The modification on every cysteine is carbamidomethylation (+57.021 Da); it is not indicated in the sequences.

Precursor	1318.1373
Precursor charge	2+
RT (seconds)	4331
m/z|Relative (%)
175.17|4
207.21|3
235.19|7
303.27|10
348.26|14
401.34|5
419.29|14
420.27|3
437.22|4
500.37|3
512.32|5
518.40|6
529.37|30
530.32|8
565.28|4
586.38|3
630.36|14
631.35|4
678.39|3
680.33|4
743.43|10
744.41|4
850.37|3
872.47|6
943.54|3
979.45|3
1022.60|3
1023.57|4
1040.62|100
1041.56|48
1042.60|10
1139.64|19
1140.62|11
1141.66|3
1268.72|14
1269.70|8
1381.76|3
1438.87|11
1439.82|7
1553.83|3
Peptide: SFLAVCFEQDGLEVPAELTPEQR
Confidence: high
Precursor error: -1.3 ppm
Backbone bonds with an ion: 18 of 22
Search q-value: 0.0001
Species: Exaiptasia diaphana
Neutral mass: 2634.260 Da
Peak identities:
1040.62,y9
1041.56,y9 13C
529.37,y4
1139.64,y10
630.36,y5
1268.72,y11
419.29,b4
348.26,b3
1140.62,y10 13C
1438.87,y13
743.43,y6
303.27,y2
1269.70,y11 13C
530.32,y4 13C
235.19,b2
1439.82,y13 13C
518.40,b5
872.47,y7
512.32,y4-NH3
401.34,b4-H2O
631.35,y5 13C
744.41,y6 13C
1023.57,y9-NH3
175.17,y1
500.37,b5-H2O
1553.83,y14
207.21,a2
943.54,y8
979.45,y17^2+
1022.60,y9-H2O
1381.76,y12
420.27,b4 13C
678.39,b6

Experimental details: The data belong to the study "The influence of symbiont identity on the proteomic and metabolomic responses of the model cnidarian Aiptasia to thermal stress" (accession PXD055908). Sample from Exaiptasia diaphana. Sample conditions: material: host tissue fraction (symbionts removed). Protein digestion was performed with trypsin. These are HCD spectra acquired on Orbitrap Fusion Lumos. Expect fragment mass errors of up to 0.5 m/z.